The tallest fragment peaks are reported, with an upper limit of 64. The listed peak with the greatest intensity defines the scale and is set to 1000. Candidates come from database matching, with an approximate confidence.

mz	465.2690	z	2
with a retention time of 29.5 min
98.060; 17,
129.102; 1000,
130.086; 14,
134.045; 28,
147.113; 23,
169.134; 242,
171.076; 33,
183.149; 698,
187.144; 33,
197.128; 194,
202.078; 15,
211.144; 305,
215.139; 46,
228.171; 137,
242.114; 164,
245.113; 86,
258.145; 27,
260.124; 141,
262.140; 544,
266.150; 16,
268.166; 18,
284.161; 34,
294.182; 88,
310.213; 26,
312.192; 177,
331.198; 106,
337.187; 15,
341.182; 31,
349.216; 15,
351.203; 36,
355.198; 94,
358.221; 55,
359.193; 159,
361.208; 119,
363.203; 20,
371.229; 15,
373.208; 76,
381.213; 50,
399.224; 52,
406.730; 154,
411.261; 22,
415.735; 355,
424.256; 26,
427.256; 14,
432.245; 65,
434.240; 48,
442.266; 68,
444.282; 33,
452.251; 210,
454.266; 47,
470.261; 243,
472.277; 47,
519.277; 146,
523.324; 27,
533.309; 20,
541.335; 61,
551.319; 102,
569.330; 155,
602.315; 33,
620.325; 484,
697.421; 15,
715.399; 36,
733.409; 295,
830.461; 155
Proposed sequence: VPLTSAVKD (confidence 0.99)
PTMs: none
Chemical formula: C41H72N10O14
Monoisotopic mass: 928.5229 Da
Error: +0.5 ppm
Explained intensity: 72%
Cleavages seen: 8 of 8
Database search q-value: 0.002
Species: Salmo salar
Neutral mass: 928.523 Da
Order taken from the database: none
Explained peaks: 183.15: internal PL-CO; 262.14: y2; 620.33: y6; 415.74: y8²⁺; 211.14: internal PL; 733.41: y7; 470.26: internal PLTSA; 169.13: a2; 197.13: b2; 312.19: internal PLT; 242.11: internal TSA-H2O; 359.19: internal TSAV; 569.33: b6; 830.46: y8; 406.73: y8-H2O²⁺; 519.28: y5; 260.12: internal TSA; 228.17: internal VK; 361.21: y3; 551.32: b6-H2O; 294.18: internal PLT-H2O; 245.11: y2-NH3; 373.21: internal LTSA; 432.25: y4; 541.34: a6; 399.22: internal PLTS; 215.14: internal LT; 715.40: y7-H2O; 602.32: y6-H2O; 187.14: internal LT-CO; 134.05: y1; 258.15: internal SAV; 310.21: b3; 411.26: b4

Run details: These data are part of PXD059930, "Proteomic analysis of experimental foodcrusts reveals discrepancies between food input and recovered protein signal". Salmon, beef fat and beetroot were mixed in 20% steps (21 mixtures), cooked repeatedly in ceramic vessels and the charred foodcrust was sampled after the 1st, 5th and 9th cooking and after 52 days of burial. Proteomics tested how well the recovered proteins reflect the food input. This deposit holds a few food reference runs and a foodcrust run. Digest: trypsin. Peptides were fragmented with HCD and the spectra were recorded on Orbitrap Fusion.